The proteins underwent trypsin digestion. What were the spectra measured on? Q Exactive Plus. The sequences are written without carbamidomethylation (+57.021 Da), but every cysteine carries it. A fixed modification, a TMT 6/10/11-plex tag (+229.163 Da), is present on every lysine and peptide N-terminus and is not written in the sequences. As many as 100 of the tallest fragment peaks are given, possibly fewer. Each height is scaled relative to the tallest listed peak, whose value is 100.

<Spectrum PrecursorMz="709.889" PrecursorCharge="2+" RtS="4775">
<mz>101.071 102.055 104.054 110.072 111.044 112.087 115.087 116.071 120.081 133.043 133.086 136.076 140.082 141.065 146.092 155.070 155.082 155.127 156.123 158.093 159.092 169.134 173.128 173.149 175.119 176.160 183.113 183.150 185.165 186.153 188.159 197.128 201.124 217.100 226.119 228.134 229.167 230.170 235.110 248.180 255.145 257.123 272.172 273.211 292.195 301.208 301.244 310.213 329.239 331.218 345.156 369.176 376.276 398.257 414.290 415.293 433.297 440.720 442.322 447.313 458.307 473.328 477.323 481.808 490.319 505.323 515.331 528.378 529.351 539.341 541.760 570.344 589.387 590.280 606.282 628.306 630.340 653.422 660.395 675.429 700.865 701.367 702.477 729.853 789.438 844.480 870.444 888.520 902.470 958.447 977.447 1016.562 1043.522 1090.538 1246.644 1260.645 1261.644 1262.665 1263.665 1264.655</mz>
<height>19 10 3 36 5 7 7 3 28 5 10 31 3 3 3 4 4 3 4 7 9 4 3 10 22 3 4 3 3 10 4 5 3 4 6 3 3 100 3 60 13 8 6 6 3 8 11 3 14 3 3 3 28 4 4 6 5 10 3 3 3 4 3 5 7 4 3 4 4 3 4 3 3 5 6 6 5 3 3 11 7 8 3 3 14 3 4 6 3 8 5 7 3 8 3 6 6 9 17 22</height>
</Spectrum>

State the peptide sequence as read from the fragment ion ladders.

In neutral form, the 2+ precursor at m/z 709.889 has a mass of 1417.763 Da.

The y-ion series, read from the C-terminus, with a start of 19.018 (water plus a proton):
y1 175.119: +156.101 = R
y2 272.172: +97.053 = P
y 630.340: +358.168 = a gap (residues unknown)
y 977.447: +347.107 = a gap (residues unknown)
y 1090.538: +113.091 = L/I
MH+ minus the last y ion: 328.23 = V with the terminal +229.16

b ladder (N-terminus first), start = proton (1.007):
b1 329.239: +328.232 = V with the terminal +229.16
b2 442.322: +113.083 = L/I
b3 529.351: +87.029 = S
b4 660.395: +131.044 = M
b5 789.438: +129.043 = E
b7 1016.562: +227.124 = perhaps A + R, or L/I + N, or Q + V (order unknown)
Subtract the last b ion from the whole peptide (MH+, less water): 384.20 = a gap (residues unknown)

Across the two ladders, b 1016.562 to the complement of y 272.172: 131.04 = M

From these steps alone: VLSME<227.124>MPR. Mass does not tell L from I, so L stands for either.

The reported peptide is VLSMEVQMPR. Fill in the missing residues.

227.124: VQ, 227.127 by calculation
The whole peptide comes to 1417.762 Da, against 1417.763 measured.

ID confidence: 99%
Ions assigned: {"immonium Q": 101.071, "immonium E": 102.055, "immonium M": 104.054, "immonium R-NH3": 112.087, "y1-NH3": 158.093, "y1": 175.119, "cleaved tag": 230.170, "y2-NH3": 255.145, "y2": 272.172, "a1": 301.244, "b1": 329.239, "b2": 442.322, "b3": 529.351, "y5": 630.340, "b4": 660.395, "b5": 789.438, "y8": 977.447, "b7": 1016.562, "y9": 1090.538}